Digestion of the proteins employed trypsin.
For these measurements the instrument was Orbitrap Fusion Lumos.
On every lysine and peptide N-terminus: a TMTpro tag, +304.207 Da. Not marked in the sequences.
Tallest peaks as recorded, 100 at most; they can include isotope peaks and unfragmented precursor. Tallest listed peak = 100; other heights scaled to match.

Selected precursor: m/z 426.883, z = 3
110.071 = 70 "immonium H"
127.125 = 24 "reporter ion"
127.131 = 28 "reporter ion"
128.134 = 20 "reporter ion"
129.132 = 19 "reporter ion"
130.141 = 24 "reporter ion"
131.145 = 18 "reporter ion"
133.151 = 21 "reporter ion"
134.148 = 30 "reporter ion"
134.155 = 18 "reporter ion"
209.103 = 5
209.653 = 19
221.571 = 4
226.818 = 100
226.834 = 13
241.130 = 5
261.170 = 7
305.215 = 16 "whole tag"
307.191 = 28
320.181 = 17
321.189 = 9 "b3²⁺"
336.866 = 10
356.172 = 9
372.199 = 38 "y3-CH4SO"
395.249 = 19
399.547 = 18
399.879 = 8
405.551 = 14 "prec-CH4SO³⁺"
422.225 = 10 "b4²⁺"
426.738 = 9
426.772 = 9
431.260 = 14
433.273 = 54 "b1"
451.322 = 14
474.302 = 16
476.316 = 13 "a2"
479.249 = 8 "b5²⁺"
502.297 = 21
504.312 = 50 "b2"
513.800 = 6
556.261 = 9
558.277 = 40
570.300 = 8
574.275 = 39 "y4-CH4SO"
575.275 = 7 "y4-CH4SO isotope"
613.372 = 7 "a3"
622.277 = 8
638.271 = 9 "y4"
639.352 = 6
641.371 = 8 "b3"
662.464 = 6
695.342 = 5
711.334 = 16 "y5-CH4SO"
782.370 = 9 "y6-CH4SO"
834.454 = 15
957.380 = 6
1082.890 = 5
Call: QAHW[+15.9949]NM[+15.9949]R (very likely, 90%)
Mods: oxidation on W4 and oxidation on M6 | Theoretical neutral mass: 1277.6260 Da | Cleavages seen: 5 of 6 | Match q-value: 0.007 | Order not shown by the fragments: M6-R7